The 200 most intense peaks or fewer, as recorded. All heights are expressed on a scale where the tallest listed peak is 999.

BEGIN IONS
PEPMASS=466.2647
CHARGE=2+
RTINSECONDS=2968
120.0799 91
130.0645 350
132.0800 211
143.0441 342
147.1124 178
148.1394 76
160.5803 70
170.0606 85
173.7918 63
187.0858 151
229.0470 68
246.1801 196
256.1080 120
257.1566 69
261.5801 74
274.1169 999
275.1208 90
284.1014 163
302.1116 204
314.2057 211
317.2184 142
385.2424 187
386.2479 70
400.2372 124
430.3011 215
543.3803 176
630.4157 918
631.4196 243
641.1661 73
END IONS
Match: DWSILAVK, probability 99%
Modified residues: none; Formula: C44H70N10O12; Calculated monoisotopic mass: 930.5175 Da; Matched intensity: 69%; Bond coverage: 6 of 7; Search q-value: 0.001; Organism: Caenorhabditis elegans
Peak labels: 147.1124 is y1; 246.1801 is y2; 274.1169 is a2; 275.1208 is a2 iso1; 284.1014 is b2-H2O; 302.1116 is b2; 314.2057 is int. SIL; 317.2184 is y3; 385.2424 is int. SILA; 386.2479 is int. SILA iso1; 400.2372 is y7-NH3++; 430.3011 is y4; 543.3803 is y5; 630.4157 is y6; 631.4196 is y6 iso1

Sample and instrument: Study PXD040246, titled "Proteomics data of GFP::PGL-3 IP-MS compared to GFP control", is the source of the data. Sample from Caenorhabditis elegans. Digested with trypsin. Note that the data were acquired on Orbitrap Exploris 480 with HCD fragmentation.